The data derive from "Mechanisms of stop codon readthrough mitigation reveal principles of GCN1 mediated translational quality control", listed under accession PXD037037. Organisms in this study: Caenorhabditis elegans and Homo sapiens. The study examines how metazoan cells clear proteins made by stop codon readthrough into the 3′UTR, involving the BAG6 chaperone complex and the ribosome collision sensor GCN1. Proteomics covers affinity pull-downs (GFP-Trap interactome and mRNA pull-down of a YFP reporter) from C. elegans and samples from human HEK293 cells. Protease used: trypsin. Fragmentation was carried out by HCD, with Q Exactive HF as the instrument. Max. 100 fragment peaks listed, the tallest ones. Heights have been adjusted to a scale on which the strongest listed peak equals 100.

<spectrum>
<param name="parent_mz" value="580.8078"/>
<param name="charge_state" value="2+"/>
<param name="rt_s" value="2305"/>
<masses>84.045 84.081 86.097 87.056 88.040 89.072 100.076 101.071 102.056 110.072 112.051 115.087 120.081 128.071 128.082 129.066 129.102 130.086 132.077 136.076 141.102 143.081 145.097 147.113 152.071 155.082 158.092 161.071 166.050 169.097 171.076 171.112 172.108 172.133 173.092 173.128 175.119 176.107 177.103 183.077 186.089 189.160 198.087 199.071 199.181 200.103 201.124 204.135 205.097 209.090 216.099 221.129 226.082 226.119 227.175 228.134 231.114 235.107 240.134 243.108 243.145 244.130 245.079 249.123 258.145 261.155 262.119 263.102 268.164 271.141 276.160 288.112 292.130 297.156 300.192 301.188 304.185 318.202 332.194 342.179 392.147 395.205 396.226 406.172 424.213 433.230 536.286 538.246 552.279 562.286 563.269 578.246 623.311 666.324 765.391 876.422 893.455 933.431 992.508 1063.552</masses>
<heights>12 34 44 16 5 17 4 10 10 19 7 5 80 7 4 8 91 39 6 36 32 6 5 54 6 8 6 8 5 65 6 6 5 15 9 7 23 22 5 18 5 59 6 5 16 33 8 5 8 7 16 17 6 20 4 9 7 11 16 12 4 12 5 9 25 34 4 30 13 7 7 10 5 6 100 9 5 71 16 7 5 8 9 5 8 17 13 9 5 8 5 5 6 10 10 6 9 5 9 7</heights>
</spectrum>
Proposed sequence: PAVQVNQYNK (99%)
Molecular formula: C51H81N15O16
Calculated monoisotopic mass: 1159.5986 Da
Precursor mass error: +2.1 ppm
From protein: Piwi domain-containing protein (vsra-1, A0ACB0XJX6)
Protein positions: 388-397
Residues whose order the peaks leave open: none
Marked peaks:
y1 147.113
y2 261.155
y3 424.213
y4 552.279
y5 666.324
y6 765.391
y7 893.455
y8 992.508
y9 1063.552
b2 169.097
b3 268.164
b4 396.226
y1-18 129.102
y1-17 130.086
y2-18 243.145
y2-17 244.130
y7-17 876.422
a2 141.102
int. QVN 342.179
int. NQY 406.172
imm Q-17 84.045
imm K-17 84.081
imm N 87.056
imm Q 101.071
imm Y 136.076